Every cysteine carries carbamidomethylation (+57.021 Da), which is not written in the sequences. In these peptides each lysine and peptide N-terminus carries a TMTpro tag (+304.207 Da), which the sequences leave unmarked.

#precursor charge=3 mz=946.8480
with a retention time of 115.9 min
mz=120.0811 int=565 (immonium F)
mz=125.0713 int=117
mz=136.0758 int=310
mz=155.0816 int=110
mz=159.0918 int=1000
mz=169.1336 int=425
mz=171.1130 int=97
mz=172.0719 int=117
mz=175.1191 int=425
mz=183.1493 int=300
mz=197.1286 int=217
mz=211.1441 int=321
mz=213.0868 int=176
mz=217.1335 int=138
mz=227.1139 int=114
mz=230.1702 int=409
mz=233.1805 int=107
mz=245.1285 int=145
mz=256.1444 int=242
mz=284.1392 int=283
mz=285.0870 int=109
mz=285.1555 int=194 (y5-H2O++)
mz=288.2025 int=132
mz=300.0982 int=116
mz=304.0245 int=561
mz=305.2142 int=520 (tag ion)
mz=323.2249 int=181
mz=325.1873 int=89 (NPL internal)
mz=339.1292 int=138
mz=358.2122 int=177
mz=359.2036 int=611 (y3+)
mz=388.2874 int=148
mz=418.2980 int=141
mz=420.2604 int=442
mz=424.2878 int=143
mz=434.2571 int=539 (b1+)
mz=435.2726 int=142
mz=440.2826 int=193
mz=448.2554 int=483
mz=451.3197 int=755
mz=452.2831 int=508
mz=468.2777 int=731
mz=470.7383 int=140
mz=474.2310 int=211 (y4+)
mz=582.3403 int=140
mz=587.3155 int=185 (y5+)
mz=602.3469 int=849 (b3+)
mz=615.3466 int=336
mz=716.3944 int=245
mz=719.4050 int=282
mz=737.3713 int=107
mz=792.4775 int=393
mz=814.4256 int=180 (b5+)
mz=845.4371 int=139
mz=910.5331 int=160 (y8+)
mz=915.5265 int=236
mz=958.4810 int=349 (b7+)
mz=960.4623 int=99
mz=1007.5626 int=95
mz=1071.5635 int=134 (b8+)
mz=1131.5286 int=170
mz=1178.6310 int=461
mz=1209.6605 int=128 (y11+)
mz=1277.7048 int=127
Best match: EPAPDSGLLGLFQGQNPLLLN(deam)SRP [good, 90%]
Monoisotopic mass: 2837.5248 Da
Bonds covered: 10 of 23
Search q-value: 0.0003
Stretches of unproven order: P2-A3, P4-D5, S6-G7, L9-Q13, G14-N16, P17-L19, S22-P24

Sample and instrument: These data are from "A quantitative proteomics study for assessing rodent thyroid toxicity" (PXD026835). This one is from Rattus norvegicus. Sample details: strain: Wistar (RjHan:WI), male; material: liver; fraction: 1. The digest was prepared with trypsin. Note that the data were acquired on Q Exactive HF with HCD fragmentation.